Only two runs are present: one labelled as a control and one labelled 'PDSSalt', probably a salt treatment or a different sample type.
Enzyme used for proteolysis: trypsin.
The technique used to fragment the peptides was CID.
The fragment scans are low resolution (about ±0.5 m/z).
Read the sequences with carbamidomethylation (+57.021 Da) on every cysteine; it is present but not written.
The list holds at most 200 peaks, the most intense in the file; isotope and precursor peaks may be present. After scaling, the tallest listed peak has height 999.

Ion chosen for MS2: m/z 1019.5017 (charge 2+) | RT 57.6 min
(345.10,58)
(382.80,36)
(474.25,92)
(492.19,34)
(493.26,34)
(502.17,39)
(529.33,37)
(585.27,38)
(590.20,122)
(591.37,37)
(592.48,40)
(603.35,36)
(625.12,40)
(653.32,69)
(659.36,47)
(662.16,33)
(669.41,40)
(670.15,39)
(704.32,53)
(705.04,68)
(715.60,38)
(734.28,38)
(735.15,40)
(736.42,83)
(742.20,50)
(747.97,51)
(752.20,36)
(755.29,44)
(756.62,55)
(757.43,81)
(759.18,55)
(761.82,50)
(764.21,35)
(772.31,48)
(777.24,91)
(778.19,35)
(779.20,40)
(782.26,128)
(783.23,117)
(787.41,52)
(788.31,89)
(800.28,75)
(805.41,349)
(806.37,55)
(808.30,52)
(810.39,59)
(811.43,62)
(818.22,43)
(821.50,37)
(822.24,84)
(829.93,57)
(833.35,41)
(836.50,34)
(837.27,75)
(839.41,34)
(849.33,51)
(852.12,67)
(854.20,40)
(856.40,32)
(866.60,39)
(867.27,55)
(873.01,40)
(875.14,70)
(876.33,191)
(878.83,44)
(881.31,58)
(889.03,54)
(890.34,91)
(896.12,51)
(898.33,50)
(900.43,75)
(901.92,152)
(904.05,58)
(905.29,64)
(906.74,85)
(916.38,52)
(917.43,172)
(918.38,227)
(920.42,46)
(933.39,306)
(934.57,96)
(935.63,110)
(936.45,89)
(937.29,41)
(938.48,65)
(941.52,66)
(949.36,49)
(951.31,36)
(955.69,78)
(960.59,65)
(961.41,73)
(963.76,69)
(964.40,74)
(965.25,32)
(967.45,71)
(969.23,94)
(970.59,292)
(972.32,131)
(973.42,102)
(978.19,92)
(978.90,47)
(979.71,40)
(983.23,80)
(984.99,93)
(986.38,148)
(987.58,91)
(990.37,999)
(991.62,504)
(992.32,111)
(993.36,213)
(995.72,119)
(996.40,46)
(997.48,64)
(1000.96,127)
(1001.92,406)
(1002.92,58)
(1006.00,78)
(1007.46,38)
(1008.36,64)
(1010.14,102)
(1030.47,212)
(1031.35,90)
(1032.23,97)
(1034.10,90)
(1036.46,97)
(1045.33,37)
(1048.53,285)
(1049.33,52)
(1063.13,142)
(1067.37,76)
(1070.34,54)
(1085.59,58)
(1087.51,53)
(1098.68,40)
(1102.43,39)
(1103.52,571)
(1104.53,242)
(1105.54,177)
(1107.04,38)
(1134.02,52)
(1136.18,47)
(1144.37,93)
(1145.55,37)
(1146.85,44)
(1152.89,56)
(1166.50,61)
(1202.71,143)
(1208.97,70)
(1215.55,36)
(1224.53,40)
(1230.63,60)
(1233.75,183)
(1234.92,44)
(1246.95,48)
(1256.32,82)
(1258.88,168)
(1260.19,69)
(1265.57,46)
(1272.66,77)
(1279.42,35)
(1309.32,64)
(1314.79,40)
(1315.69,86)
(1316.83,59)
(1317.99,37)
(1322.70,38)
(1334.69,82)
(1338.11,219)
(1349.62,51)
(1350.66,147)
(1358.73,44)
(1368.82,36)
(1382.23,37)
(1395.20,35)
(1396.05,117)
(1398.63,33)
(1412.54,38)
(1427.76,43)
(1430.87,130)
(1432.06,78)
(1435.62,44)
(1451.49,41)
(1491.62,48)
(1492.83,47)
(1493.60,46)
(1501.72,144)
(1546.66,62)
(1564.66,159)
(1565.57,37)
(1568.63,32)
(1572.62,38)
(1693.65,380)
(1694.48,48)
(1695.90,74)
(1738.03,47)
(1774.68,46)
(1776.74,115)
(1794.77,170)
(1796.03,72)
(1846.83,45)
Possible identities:
- TYNSAADLVLGQTTEETPK (confidence 99%)
Modified residues: none
Chemical formula: C87H140N22O34
Bonds covered: 12 of 18
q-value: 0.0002
Stretches of unproven order: T1-A5, A6-D7, P18-K19
Ions assigned: y3 = 345.10, y4 = 474.25, y5-18 = 585.27, b6-18 = 590.20, b6-18 iso1 = 591.37, y5 = 603.35, y6 = 704.32, y7-17 = 788.31, y7 = 805.41, y7 iso1 = 806.37, a8 = 808.30, y8-17 = 916.38, b9-18 = 917.43, b9-17 = 918.38, y8 = 933.39, y8 iso1 = 934.57, y9 = 990.37, b10-18 = 1030.47, b10-18 iso1 = 1031.35, b10 = 1048.53, b10 iso1 = 1049.33, y10-18 = 1085.59, b11-18 = 1087.51, y10 = 1103.52, y10 iso1 = 1104.53, b11 = 1105.54, y11 = 1202.71, b12-18 = 1215.55, y12 = 1315.69, y12 iso1 = 1316.83, b13 = 1334.69, b14 = 1435.62, y14 = 1501.72, b15-18 = 1546.66, b15 = 1564.66, b15 iso1 = 1565.57, b16 = 1693.65, b16 iso1 = 1694.48, b17-18 = 1776.74, b17 = 1794.77